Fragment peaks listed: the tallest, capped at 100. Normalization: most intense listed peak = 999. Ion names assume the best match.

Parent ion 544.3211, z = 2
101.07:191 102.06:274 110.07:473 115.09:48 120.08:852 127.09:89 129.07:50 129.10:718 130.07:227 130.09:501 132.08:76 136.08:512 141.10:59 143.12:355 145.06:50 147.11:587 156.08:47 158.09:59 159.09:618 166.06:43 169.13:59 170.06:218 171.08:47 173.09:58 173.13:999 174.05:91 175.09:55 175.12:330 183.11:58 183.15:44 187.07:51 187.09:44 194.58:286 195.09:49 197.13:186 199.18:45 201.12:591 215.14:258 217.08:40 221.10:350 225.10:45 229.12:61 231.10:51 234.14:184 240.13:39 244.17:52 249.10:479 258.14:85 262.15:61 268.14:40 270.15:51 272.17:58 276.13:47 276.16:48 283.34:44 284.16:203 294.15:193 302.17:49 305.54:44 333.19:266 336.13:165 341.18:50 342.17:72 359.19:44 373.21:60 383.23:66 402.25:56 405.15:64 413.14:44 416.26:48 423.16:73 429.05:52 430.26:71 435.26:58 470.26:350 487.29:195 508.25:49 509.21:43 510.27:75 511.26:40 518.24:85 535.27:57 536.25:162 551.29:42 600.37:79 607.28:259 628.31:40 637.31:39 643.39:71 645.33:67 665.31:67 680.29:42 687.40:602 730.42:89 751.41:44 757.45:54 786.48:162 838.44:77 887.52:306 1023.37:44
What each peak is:
  147.11 y1 +K
  234.14 y2 +S
  430.26 y4 +PV
  487.29 y5 +G
  600.37 y6 +L
  687.40 y7 +S
  786.48 y8 +V
  887.52 y9 +T
  201.12 b2 +SL
  302.17 b3 +T
  129.10 y1-H2O
  130.09 y1-NH3
  435.26 y9-H2O^2
  183.11 b2-H2O
  284.16 b3-H2O
  383.23 b4-H2O
  470.26 b5-H2O
  173.13 a2
  240.13 internal SLG-H2O
  258.14 internal SLG
  341.18 internal GPVS
Top candidate: SLTVSLGPVSK (high)
PTMs: none
Error: -0.8 ppm
Intensity explained: 38%
Backbone bonds with an ion: 8 of 10
Species: Homo sapiens
Precursor neutral mass: 1086.628 Da

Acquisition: Organism: Homo sapiens. Recorded for this sample: extract: depleted plasma, basic reversed-phase peptide fraction; fraction: 2. The digestion used trypsin. Precursor fragmentation: HCD.